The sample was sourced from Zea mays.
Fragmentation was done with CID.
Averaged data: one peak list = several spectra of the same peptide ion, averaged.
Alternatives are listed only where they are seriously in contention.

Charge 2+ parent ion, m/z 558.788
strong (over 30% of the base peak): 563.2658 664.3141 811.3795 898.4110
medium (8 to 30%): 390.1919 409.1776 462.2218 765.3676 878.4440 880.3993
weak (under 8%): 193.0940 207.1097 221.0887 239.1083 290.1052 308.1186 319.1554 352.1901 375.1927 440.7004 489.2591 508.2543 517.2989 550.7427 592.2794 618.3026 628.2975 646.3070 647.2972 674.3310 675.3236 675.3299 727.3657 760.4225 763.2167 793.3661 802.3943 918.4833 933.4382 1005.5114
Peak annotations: 239.1083 is b2, 319.1554 is y3, 352.1901 is b3, 390.1919 is y4, 489.2591 is y5, 508.2543 is y9²⁺, 618.3026 is y6, 628.2975 is b5, 727.3657 is b6, 765.3676 is y7, 878.4440 is y8
Peptide: THIFEVAN[Deamidated]GK (0.99)
PTMs: deamidation on N8
Calculated monoisotopic mass: 1115.5611 Da
Share of listed intensity explained: 15%